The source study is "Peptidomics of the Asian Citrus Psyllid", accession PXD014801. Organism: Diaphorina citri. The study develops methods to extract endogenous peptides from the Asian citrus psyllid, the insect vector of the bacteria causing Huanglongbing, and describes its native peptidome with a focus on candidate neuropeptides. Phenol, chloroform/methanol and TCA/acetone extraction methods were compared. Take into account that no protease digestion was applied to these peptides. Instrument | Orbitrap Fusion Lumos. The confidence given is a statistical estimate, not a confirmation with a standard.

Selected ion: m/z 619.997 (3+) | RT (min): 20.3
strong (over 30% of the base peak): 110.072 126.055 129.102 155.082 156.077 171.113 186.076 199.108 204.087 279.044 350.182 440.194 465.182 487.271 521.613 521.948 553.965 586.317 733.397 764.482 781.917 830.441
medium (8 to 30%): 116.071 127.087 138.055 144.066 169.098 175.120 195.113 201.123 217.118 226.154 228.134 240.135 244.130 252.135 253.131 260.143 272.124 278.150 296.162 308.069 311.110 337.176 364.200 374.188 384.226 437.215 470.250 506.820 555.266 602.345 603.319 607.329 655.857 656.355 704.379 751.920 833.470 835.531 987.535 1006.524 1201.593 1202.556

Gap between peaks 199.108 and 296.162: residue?
The observed gap, 97.054, agrees with the residue mass of proline (P), 97.053.

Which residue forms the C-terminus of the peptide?
It is histidine (H).

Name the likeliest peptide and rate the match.
* TPPPPYKAPVHHVSPPH [99%]

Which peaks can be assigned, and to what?
a2 171.113 | y3 350.182 | y15(2+) 830.441 | y14(2+) 781.917 | b2 199.108 | y14(3+)+i 521.948 | H immonium 110.072 | y15(3+) 553.965 | y1 156.077 | y14(3+) 521.613 | y16(3+) 586.317 | y13(2+) 733.397 | y6(2+) 337.176 | y4 437.215 | y9 1006.524 | y2 253.131 | b3 296.162 | b3-H2O 278.150